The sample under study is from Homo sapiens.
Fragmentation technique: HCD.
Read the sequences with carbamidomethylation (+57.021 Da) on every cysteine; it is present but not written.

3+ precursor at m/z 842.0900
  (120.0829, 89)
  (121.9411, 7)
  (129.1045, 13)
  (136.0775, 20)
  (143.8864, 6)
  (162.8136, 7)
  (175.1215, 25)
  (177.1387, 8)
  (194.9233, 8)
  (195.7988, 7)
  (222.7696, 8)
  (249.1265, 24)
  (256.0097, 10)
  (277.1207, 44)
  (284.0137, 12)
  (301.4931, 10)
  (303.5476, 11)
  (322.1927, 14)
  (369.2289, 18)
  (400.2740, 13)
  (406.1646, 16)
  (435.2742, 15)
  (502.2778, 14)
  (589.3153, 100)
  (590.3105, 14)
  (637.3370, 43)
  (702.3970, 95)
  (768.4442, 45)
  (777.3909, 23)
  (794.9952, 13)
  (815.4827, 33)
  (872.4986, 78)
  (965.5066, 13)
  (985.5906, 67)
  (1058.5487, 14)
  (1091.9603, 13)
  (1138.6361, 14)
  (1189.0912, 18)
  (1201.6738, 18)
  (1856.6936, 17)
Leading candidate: GFTDPSNNKNRFCLGLLSNVNR at M+1
Estimated probability: 45%
Next best: GFTDPSNNKN(deam)RFCLGLLSNVNR (prob. 15%); GFTDPSNN(deam)KNRFCLGLLSNVNR (prob. 15%); GFTDPSN(deam)NKNRFCLGLLSNVNR (prob. 10%)
Taxon: Homo sapiens | Measured neutral mass: 2523.248 Da (M+1 peak)
Marked peaks (first sequence): 175.1215 -> y1, 502.2778 -> y4, 589.3153 -> y5, 702.3970 -> y6, 815.4827 -> y7, 872.4986 -> y8, 985.5906 -> y9, 249.1265 -> int FT, 120.0829 -> F immonium